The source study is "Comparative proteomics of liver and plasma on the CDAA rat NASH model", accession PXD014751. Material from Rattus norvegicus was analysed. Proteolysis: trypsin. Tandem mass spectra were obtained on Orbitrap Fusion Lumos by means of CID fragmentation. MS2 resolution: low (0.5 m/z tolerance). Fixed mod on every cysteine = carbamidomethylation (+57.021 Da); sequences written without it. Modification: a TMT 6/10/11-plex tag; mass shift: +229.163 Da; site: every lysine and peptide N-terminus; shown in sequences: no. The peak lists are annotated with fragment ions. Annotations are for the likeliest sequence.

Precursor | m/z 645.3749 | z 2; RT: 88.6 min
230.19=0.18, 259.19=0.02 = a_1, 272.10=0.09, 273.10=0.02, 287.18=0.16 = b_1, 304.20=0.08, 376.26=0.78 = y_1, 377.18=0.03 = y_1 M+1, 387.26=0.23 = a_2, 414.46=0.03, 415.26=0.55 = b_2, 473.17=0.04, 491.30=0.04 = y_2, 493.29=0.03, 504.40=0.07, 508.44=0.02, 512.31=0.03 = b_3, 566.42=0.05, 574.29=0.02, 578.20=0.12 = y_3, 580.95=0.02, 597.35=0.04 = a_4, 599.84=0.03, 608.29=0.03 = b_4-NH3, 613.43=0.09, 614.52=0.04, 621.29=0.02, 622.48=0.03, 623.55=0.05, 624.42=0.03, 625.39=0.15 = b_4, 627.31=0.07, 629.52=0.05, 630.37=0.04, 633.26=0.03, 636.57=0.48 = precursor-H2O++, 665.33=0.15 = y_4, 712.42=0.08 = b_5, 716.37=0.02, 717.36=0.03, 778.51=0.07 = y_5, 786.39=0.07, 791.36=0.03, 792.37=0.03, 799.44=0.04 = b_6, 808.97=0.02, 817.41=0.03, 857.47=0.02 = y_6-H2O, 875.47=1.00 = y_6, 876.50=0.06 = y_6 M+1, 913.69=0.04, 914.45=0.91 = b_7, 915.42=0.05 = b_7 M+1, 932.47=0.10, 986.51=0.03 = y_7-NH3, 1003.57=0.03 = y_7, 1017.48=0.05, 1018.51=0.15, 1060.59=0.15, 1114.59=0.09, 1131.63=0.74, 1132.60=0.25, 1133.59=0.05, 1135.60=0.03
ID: GQPLSSDK - confident
Mods: only the fixed ones | Chemical formula: C50[13C]8H98N12[15N]2O18 | Theoretical neutral mass: 1288.7393 Da | Matched intensity: 63% | Backbone bonds with an ion: 7 of 7 | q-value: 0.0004 | Neutral mass: 1288.735 Da | Order not shown by the fragments: none